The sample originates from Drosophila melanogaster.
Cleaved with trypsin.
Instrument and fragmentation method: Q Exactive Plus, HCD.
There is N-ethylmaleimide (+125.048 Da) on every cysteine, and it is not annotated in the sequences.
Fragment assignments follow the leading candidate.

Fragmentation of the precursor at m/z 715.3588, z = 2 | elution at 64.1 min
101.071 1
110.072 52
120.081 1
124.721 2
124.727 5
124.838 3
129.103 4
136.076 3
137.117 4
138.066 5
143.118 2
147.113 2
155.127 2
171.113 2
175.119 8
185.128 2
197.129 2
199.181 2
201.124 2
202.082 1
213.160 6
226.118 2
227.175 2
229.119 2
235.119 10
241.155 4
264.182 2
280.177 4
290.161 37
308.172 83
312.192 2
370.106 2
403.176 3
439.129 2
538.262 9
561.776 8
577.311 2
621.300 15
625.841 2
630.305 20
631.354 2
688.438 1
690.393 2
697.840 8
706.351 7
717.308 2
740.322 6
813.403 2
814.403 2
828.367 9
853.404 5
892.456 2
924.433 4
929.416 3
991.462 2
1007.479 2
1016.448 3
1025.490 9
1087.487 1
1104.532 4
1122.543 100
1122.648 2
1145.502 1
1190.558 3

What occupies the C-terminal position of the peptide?
R = arginine.

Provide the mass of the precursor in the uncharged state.
By the relation M = (m/z − 1.00728) × 2, M is 1428.703 Da.

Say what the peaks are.
175.119 y1 | 538.262 y4 | 740.322 y6 | 853.404 y7 | 1025.490 y9 | 1122.543 y10 | 561.776 y10++ | 630.305 y11++ | 171.113 b2 | 308.172 b3 | 577.311 b6 | 690.393 b7 | 892.456 b9 | 1007.479 y9-H2O | 1104.532 y10-H2O | 621.300 y11-H2O++ | 290.161 b3-H2O | 143.118 a2 | 280.177 a3 | 706.351 p-H2O++ | 185.128 int. AI | 201.124 int. IS | 235.119 int. HP | 110.072 imm(H) | 120.081 imm(F)

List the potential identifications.
#1 GLHPTAISDSFQ(+0.98)R (prob. 0.95)

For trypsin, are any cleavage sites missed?
No missed cleavages.

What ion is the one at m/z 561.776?
m/z: 561.776 | Ion: y10++ | Description: the last 10 residues (PTAISDSFQR), charge 2+